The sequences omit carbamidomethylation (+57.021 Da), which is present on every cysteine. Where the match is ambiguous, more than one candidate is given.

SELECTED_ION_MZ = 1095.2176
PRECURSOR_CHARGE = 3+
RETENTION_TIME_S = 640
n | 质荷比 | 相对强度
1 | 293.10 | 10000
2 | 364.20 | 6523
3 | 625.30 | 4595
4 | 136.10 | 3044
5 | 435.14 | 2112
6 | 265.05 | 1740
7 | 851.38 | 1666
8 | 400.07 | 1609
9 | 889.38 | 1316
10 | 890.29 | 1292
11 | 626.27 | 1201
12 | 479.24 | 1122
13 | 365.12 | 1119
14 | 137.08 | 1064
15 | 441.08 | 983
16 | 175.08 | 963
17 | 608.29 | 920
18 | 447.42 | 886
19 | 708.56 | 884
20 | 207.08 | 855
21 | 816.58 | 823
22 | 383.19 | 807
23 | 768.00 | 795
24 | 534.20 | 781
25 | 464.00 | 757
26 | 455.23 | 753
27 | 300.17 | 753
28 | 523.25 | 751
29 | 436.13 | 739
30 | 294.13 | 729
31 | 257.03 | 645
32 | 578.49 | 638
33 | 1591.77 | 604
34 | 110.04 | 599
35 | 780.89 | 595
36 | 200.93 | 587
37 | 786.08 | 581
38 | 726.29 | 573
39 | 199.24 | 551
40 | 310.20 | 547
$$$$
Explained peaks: y1 +R at 175.08, y4 +PGA at 400.07, y4²⁺ at 200.93, y7 +PAG at 625.30, y8 +T at 726.29, y9 +Y at 889.38, y11²⁺ +GV at 523.25, b2 +YE at 293.10, b3 +A at 364.20, b5 +VA at 534.20, y4-NH3 at 383.19, y7-NH3 at 608.29, a2 at 265.05, a4 at 435.14, H immonium at 110.04, Y immonium at 136.10, b3 M+1 at 365.12, y7 M+1 at 626.27
Best match: YEAVAGSEAGAQLHPVITTQSAGGVYTPAGPGAR (very likely, 90%)
Molecular formula: C143H223N41O48
Monoisotopic mass: 3282.6269 Da
Precursor mass error: +1.2 ppm
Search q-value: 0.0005
Measured neutral mass: 3282.631 Da
Order taken from the database: Y1-E2, V4-A5, G6-G23, G24-V25, P28-G30, P31-A33

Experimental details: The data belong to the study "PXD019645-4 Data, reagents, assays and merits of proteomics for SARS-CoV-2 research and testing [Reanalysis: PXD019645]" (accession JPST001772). Proteolysis was carried out with trypsin. The instrument in this experiment was Orbitrap Fusion Lumos. Low-resolution MS/MS; allow 0.5 m/z on fragment masses.